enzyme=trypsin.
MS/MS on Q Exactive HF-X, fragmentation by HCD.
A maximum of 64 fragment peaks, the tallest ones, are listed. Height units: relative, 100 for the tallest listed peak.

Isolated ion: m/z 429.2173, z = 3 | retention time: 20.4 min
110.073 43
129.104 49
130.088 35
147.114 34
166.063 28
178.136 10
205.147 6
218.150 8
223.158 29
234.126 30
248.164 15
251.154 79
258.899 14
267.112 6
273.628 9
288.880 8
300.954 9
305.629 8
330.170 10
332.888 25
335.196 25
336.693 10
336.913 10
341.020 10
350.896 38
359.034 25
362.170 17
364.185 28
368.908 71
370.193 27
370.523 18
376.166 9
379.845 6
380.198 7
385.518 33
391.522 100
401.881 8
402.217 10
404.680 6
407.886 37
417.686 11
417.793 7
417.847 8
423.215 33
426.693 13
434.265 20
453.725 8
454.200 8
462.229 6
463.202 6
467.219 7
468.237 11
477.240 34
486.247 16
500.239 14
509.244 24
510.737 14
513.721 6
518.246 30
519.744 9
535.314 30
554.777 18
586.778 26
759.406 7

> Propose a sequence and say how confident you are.
LHEM[+15.9949]SHTVSTK
P(correct): 99%
Could also be: none found

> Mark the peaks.
y10+++ (391.52); b2+ (251.15); y1-H2O+ (129.10); immonium H (110.07); precursor-CH4SO+++ (407.89); y1-NH3+ (130.09); y1+ (147.11); precursor-H2O+++ (423.22); y5+ (535.31); y9++ (518.25); a2+ (223.16); y10++ (586.78); y3+ (335.20); y9-H2O++ (509.24); y4+ (434.27); y10-CH4SO++ (554.78); y9-CH4SO++ (486.25); y2+ (248.16); b9-H2O++ (510.74); b7++ (426.69); b7-H2O++ (417.69); y6++ (336.69); b6++ (376.17); b9++ (519.74); y8++ (453.73); y7+ (759.41); b8-H2O++ (467.22); b3+ (380.20)